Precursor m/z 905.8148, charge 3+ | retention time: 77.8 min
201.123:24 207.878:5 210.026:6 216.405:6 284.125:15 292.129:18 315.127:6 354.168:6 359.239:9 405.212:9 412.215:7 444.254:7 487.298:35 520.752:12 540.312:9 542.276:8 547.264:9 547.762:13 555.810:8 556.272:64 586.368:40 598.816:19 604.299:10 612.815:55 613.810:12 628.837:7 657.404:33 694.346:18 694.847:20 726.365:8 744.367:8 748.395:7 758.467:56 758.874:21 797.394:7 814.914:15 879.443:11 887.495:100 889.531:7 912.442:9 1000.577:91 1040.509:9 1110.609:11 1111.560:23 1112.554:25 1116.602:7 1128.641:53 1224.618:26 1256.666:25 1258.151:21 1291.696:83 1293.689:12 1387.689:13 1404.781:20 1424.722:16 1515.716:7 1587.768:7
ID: SIPADKKGEADQAIYQLETAVGAAIR, very high
Mods: none; Theoretical neutral mass: 2714.4239 Da; Share of listed intensity explained: 55%; Bond coverage: 12 of 25; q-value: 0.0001; Protein: UTP--glucose-1-phosphate uridylyltransferase (ASPBRDRAFT_59659, A0A1L9U4G0); Taxon: Aspergillus brasiliensis; Measured neutral mass: 2714.423 Da; Stretches of unproven order: S1-I2, P3-D5, K6-D11, Q12-A13, E18-T19, G22-A23, A24-R26
Fragment matches:
201.123 24 b2
207.878 5 ?
210.026 6 ?
216.405 6 ?
284.125 15 internal-PAD
292.129 18 internal-YQ
315.127 6 internal-ADQ
354.168 6 ?
359.239 9 y3
405.212 9 internal-IYQ
412.215 7 internal-PADK
444.254 7 y9^2
487.298 35 y5
520.752 12 ?
540.312 9 internal-PADKK
542.276 8 ?
547.264 9 ?
547.762 13 ?
555.810 8 y11-18^2
556.272 64 ?
586.368 40 y6
598.816 19 ?
604.299 10 ?
612.815 55 ?
613.810 12 ?
628.837 7 ?
657.404 33 y7
694.346 18 ?
694.847 20 ?
726.365 8 ?
744.367 8 ?
748.395 7 ?
758.467 56 ?
758.874 21 ?
797.394 7 ?
814.914 15 ?
879.443 11 ?
887.495 100 y9
889.531 7 ?
912.442 9 ?
1000.577 91 y10
1040.509 9 ?
1110.609 11 y11-18
1111.560 23 ?
1112.554 25 b11
1116.602 7 y21^2
1128.641 53 y11
1224.618 26 ?
1256.666 25 ?
1258.151 21 y24^2
1291.696 83 y12
1293.689 12 ?
1387.689 13 ?
1404.781 20 y13
1424.722 16 b14
1515.716 7 ?
1587.768 7 ?

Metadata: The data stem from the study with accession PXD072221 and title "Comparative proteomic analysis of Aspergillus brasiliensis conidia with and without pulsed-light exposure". Sample origin: Aspergillus brasiliensis CBS 101740. Conditions of this sample: strain: CBS 101740; material: conidia; treatment: untreated control; dose: 0 J/cm2. Proteins were proteolysed with trypsin. The mass spectrometer used for acquisition was Q Exactive HF.